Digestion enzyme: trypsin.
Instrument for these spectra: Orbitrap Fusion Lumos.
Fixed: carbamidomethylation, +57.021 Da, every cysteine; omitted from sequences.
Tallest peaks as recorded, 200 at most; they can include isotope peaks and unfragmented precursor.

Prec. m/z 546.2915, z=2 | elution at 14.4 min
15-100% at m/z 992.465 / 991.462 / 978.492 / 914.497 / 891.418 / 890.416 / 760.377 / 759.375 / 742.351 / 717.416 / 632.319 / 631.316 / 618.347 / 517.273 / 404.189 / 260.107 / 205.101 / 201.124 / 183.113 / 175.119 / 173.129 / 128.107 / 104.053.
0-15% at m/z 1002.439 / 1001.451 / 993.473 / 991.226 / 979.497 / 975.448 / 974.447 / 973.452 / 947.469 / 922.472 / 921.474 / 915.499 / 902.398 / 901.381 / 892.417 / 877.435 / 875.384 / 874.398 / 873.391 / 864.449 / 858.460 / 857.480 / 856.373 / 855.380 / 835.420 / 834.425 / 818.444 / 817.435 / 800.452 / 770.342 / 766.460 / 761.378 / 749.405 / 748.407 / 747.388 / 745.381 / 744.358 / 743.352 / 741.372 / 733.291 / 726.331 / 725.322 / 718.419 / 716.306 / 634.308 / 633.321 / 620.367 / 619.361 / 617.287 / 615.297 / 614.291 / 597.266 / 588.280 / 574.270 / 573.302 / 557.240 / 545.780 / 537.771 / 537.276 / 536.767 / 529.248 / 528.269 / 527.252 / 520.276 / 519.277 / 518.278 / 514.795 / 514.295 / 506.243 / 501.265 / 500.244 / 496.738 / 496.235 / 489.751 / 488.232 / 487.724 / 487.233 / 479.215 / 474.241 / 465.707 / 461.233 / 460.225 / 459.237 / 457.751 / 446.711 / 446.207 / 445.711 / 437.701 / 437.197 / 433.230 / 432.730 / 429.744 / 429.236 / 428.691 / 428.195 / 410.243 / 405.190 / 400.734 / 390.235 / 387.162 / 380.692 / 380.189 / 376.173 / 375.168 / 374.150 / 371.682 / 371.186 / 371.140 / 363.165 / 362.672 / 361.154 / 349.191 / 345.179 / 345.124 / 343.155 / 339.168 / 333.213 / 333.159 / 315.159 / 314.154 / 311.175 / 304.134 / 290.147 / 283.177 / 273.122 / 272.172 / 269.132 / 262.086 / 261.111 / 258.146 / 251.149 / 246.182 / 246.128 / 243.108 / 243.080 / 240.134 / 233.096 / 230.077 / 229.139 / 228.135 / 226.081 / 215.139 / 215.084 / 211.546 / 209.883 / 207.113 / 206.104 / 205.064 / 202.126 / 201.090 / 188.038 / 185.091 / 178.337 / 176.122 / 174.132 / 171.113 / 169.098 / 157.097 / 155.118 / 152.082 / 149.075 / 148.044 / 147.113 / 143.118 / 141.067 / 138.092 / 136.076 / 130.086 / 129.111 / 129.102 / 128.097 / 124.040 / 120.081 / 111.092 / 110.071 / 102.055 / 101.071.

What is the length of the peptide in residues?
It contains 11 residues.

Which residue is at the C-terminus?
K (lysine).

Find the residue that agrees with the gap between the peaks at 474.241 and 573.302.
Observed difference: 99.061. Matching residue: valine (V). Residue mass: 99.068.

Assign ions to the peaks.
* 102.055 = imm(E)
* 104.053 = imm(M)
* 129.102 = y1-H2O
* 130.086 = y1-NH3
* 143.118 = a2
* 147.113 = y1
* 171.113 = b2
* 228.135 = b3
* 229.139 = b3 isotope
* 246.182 = y2
* 262.086 = internal GGM[+15.9949]
* 304.134 = internal GM[+15.9949]V
* 311.175 = b4-CH4SO
* 333.213 = y3
* 361.154 = internal GGM[+15.9949]V
* 375.168 = b4
* 376.173 = b4 isotope
* 390.235 = y4
* 410.243 = b5-CH4SO
* 432.730 = y8++
* 433.230 = y8++ isotope
* 457.751 = y10-CH4SO++
* 474.241 = b5
* 489.751 = y10++
* 501.265 = y5-H2O
* 514.295 = parent-CH4SO++
* 514.795 = parent-CH4SO++ isotope
* 519.277 = y5
* 520.276 = y5 isotope
* 573.302 = b6
* 618.347 = y6
* 717.416 = y7
* 718.419 = y7 isotope
* 741.372 = b8-H2O
* 759.375 = b8
* 760.377 = b8 isotope
* 761.378 = b8 2nd isotope
* 800.452 = y8-CH4SO
* 857.480 = y9-CH4SO
* 864.449 = y8
* 914.497 = y10-CH4SO
* 915.499 = y10-CH4SO isotope
* 921.474 = y9
* 922.472 = y9 isotope
* 978.492 = y10
* 979.497 = y10 isotope

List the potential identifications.
IGGM[+15.9949]VVEGSVK (0.99)